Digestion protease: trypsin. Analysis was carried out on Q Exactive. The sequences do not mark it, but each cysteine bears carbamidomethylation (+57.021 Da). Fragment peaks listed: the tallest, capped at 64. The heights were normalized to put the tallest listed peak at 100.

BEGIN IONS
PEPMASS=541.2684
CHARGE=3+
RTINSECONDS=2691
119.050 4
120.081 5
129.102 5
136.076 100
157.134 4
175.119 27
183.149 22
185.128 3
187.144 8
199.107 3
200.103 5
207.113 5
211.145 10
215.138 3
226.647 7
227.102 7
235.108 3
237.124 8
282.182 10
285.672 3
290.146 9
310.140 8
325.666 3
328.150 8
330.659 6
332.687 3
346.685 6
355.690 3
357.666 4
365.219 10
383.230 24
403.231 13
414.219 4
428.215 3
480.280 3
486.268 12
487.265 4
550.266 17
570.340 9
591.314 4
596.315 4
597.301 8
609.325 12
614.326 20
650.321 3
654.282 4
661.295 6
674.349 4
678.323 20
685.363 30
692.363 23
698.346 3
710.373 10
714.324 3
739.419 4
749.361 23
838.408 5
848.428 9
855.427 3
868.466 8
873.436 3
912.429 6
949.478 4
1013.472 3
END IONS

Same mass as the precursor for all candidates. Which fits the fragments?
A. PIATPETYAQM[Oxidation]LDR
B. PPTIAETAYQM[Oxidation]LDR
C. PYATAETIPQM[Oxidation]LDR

A
Counting the matched b and y ions gives 15 for A, 10 for B and 5 for C.

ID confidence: 99%
Peak assignments: 136.076 (imm Y); 157.134 (int(IA-CO)); 175.119 (y1); 183.149 (a2); 185.128 (int(IA)); 199.107 (int(TP)); 200.103 (int(AQ)); 207.113 (int(YA-CO)); 211.145 (b2); 227.102 (int(PE)); 235.108 (int(YA)); 282.182 (b3); 290.146 (y2); 310.140 (int(TPE-H2O)); 328.150 (int(TPE)); 330.659 (y5-H2O++); 365.219 (b4-H2O); 383.230 (b4); 403.231 (y3); 480.280 (b5); 486.268 (y4-CH4SO); 550.266 (y4); 591.314 (b6-H2O); 609.325 (b6); 614.326 (y5-CH4SO); 661.295 (y5-NH3); 678.323 (y5); 685.363 (y6-CH4SO); 692.363 (b7-H2O); 710.373 (b7); 749.361 (y6); 848.428 (y7-CH4SO); 855.427 (b8-H2O); 873.436 (b8); 912.429 (y7); 949.478 (y8-CH4SO); 1013.472 (y8)